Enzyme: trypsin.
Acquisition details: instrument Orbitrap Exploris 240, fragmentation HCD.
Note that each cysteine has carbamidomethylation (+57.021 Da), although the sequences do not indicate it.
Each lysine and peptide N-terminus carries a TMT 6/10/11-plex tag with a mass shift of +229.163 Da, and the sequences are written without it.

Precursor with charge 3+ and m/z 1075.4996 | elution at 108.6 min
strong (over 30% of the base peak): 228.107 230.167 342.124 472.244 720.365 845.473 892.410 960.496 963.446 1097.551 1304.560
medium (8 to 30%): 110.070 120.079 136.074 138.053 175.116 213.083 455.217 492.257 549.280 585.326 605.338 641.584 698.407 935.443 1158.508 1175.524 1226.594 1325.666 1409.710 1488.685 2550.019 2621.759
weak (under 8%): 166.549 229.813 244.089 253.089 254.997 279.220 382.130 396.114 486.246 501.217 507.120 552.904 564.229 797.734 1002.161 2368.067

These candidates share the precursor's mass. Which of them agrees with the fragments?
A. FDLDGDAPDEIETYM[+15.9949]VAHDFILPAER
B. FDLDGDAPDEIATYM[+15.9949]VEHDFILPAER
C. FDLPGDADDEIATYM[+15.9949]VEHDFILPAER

The answer is FDLDGDAPDEIATYM[+15.9949]VEHDFILPAER, option B. Series b and y, matched ions: 14 for A, 17 for B and 14 for C.

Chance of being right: 0.99
Fragment ions: y1 +R 175.116, y4 +PAE 472.244, y5 +L 585.326, y6 +I 698.407, y7 +F 845.473, y8 +D 960.496, y9 +H 1097.551, y9++ 549.280, y10 +E 1226.594, y11 +V 1325.666, b2 +FD 492.257, b3 +L 605.338, b4 +D 720.365, b6 +GD 892.410, b7 +A 963.446, b9 +PD 1175.524, b10 +E 1304.560, b12 +IA 1488.685, y4-NH3 455.217, internal PD 213.083, internal GDA 244.089, internal HD 253.089, internal PDE 342.124, internal EHD 382.130, immonium H 110.070, immonium F 120.079, immonium Y 136.074, tag ion 230.167